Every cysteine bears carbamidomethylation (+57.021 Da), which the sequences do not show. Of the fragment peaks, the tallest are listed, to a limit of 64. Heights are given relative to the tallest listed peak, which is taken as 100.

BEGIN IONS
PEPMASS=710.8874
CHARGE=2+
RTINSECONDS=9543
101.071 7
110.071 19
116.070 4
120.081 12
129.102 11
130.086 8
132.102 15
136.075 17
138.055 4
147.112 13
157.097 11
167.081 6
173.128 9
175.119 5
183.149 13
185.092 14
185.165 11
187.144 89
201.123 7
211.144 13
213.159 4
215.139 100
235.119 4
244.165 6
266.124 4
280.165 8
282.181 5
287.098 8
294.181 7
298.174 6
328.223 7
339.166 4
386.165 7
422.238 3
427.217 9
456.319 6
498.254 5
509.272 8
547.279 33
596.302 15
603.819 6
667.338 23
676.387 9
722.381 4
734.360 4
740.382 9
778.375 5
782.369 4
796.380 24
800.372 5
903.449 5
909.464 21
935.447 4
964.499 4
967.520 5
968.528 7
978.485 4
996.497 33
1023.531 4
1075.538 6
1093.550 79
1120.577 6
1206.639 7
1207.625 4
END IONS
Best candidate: TLLPSLEASSQFK (prob. 0.99)
Elemental formula: C64H105N15O21; Monoisotopic mass: 1419.7609 Da; Matched intensity: 76%; Bonds covered: 11 of 12; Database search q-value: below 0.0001; Protein: E1 ubiquitin-activating enzyme (uba1, A0A8M2B975); Taxon: Danio rerio; Order not fixed by the main ion series: T1-L2
Annotated peaks:
  101.071 imm. Q
  120.081 imm. F
  129.102 y1-H2O
  130.086 y1-NH3
  147.112 y1
  157.097 int PS-CO
  167.081 int PS-H2O
  173.128 int SL-CO
  183.149 int LP-CO
  185.092 int PS
  187.144 a2
  201.123 int SL
  211.144 int LP
  215.139 b2
  280.165 int LPS-H2O
  294.181 y2
  298.174 int LPS
  328.223 b3
  422.238 y3
  427.217 int PSLE
  498.254 int PSLEA
  509.272 y4
  547.279 y10++
  596.302 y5
  603.819 y11++
  667.338 y6
  778.375 y7-H2O
  796.380 y7
  909.464 y8
  978.485 y9-H2O
  996.497 y9
  1075.538 y10-H2O
  1093.550 y10
  1206.639 y11

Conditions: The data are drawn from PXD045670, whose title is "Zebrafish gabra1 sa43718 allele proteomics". Species of origin: Danio rerio. TCA precipitation, PreOmics iST tryptic digestion, C18 nanoLC (180 min gradient), Q Exactive Plus DDA top10 positive mode, label-free spectral counts. Experimental condition: material: whole brain homogenate. Digestion of the proteins employed trypsin.